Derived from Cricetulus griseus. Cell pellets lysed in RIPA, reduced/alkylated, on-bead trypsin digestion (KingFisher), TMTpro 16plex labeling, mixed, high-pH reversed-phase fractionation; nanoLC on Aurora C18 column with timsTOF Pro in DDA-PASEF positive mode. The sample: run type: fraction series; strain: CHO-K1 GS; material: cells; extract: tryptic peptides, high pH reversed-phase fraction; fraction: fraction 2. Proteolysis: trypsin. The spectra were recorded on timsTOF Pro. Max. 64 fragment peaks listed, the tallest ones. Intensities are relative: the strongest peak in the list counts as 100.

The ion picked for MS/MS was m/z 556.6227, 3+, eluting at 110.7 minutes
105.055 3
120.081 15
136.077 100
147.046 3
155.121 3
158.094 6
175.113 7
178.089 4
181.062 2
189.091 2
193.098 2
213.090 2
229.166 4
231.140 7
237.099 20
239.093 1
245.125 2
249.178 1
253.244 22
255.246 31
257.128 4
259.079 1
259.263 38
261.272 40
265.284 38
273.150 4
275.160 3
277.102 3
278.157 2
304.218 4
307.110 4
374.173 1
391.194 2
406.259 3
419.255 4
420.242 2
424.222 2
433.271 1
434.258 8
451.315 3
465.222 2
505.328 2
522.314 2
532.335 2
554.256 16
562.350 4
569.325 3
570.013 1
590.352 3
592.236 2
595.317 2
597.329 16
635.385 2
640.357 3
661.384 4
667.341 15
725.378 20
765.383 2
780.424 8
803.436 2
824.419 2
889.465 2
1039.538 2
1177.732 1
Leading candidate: [+304.2071]-EYAGYLLYSER
Confidence: 0.99
PTMs: a TMTpro tag on the N-terminus; Molecular formula: C71[13C]7H115N15[15N]2O23; Calculated mass: 1666.8527 Da; Matched intensity: 35%; Backbone bonds with an ion: 6 of 10; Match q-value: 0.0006; Residues the ladder does not order: Y2-G4, S9-R11
Peak annotations:
imm Y	136.077
b4	725.378
y4	554.256
y5	667.341
y6	780.424
b1	434.258
y1-NH3	158.094
a1	406.259
a3	640.357
a2	569.325
y3	391.194